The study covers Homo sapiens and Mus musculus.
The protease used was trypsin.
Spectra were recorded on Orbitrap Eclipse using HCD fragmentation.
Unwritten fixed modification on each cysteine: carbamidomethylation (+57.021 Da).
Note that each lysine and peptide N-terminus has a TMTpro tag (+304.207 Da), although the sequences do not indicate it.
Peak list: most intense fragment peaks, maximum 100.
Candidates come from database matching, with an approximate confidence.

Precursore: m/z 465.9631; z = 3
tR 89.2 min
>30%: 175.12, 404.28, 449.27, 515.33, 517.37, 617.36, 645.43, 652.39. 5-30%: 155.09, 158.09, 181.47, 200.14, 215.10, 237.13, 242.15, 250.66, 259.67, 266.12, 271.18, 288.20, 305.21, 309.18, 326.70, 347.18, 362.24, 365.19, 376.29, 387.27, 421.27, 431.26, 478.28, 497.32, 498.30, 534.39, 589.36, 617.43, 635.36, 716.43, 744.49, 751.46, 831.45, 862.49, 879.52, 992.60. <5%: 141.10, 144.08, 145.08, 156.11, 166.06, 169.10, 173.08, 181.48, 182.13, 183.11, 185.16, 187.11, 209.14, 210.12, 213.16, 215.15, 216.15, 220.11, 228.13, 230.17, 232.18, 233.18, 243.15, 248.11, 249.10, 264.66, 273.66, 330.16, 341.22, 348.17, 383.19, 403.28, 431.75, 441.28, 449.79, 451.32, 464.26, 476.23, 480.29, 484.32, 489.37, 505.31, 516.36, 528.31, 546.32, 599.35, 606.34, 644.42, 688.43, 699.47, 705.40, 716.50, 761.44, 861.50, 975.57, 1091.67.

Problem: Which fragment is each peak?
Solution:
158.09	y1-NH3+
175.12	y1+
185.16	int VL-CO
200.14	int QV-CO
209.14	int VH-CO
213.16	int VL
228.13	int QV
237.13	int VH
242.15	int LQ
266.12	int HQ
271.18	y2-NH3+
288.20	y2+
305.21	intact tag
326.70	y5++
341.22	int LQV
365.19	int QVH
376.29	a1+
387.27	y3+
404.28	b1+
431.75	y7-NH3++
441.28	b5++
464.26	int VHQV
478.28	int LQVH
489.37	a2+
497.32	y4-H2O+
498.30	y4-NH3+
505.31	b6++
515.33	y4+
517.37	b2+
617.43	a3+
635.36	y5-NH3+
645.43	b3+
652.39	y5+
716.50	a4+
744.49	b4+
751.46	y6+
862.49	y7-NH3+
879.52	y7+
975.57	y8-NH3+
992.60	y8+

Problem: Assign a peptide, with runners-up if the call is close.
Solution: VLQVHQVLR, probability 0.99

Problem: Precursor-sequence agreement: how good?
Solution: The theoretical m/z is 465.9634, which gives an error of -0.6 ppm.

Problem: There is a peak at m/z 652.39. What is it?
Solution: The ion observed at m/z 652.39 is y5+. It represents the last 5 residues (HQVLR), charge 1+.